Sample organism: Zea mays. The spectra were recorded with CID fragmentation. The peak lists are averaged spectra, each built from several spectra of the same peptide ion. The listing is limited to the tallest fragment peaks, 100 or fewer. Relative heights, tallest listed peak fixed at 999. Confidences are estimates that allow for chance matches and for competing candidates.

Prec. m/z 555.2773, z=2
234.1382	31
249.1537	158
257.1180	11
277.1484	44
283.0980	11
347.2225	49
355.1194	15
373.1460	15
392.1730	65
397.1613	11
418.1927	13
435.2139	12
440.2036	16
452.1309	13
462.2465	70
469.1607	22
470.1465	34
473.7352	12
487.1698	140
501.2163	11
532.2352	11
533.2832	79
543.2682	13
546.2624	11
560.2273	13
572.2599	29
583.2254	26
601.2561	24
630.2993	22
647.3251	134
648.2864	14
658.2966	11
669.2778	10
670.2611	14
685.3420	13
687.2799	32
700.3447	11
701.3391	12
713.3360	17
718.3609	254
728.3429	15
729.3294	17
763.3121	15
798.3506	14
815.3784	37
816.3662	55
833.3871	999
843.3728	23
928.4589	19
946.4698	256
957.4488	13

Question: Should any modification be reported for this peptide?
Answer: No, nothing to report.

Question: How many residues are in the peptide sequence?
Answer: The peptide is 10 residues long.

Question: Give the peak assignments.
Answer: 234.1382 y_2 | 347.2225 y_3 | 462.2465 y_4 | 533.2832 y_5 | 647.3251 y_6 | 718.3609 y_7 | 833.3871 y_8 | 946.4698 y_9 | 473.7352 y_9^2 | 277.1484 b_2 | 392.1730 b_3 | 648.2864 b_6 | 763.3121 b_7 | 700.3447 y_7-18 | 701.3391 y_7-17 | 815.3784 y_8-18 | 816.3662 y_8-17 | 928.4589 y_9-18 | 560.2273 b_5-17 | 249.1537 a_2 | 546.2624 p-18^2 | 257.1180 int. ANA

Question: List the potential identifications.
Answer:
  YLDANADISK (prob. 0.99)

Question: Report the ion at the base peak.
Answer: At m/z 833.3871 the ion is y_8, which denotes the last 8 residues (DANADISK), charge 1+.

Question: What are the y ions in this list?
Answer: y2, y3, y4, y5, y6, y7, y8 and y9.

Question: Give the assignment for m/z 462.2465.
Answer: m/z 462.2465 is due to y_4, that is, the last 4 residues (DISK), charge 1+.

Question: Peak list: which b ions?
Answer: b2, b3, b6 and b7.